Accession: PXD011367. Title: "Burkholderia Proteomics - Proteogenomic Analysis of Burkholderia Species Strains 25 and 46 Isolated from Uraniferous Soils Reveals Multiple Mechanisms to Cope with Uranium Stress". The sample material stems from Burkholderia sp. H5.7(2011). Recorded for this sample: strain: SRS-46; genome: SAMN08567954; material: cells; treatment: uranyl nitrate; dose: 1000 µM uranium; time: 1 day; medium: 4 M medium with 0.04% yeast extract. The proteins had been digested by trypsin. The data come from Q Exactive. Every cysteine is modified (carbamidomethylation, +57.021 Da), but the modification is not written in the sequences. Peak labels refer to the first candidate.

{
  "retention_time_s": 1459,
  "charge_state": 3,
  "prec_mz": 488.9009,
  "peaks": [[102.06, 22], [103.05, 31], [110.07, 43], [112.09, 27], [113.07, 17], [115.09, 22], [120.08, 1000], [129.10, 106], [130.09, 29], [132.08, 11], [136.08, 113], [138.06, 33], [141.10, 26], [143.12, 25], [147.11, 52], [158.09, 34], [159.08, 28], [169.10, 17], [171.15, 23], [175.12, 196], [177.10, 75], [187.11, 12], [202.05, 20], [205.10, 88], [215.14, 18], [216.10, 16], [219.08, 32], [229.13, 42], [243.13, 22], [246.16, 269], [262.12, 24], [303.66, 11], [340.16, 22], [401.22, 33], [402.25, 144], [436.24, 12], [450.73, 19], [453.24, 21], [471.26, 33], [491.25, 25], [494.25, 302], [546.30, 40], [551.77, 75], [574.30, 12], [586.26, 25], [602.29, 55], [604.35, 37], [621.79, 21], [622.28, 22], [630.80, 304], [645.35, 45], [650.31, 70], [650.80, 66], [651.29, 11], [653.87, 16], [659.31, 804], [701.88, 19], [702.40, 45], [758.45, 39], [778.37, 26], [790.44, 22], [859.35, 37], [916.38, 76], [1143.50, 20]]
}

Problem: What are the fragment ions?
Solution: 175.12 (y1 +R), 402.25 (y3 +LN), 574.30 (y5 +GD), 401.22 (y7 2+ +RA), 494.25 (y9 2+ +GE), 551.77 (y10 2+ +D), 602.29 (y11 2+ +T), 630.80 (y12 2+ +G), 659.31 (y13 2+ +G), 205.10 (b2 +FG), 262.12 (b3 +G), 158.09 (y1-NH3), 621.79 (y12-H2O 2+), 622.28 (y12-NH3 2+), 650.31 (y13-H2O 2+), 650.80 (y13-NH3 2+), 177.10 (a2), 159.08 (GT internal), 216.10 (GGT internal), 102.06 (Imm-E), 112.09 (Imm-R-NH3), 120.08 (Imm-F)

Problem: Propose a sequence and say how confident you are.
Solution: FGGTDGERAGDLNR
Est. probability: 0.99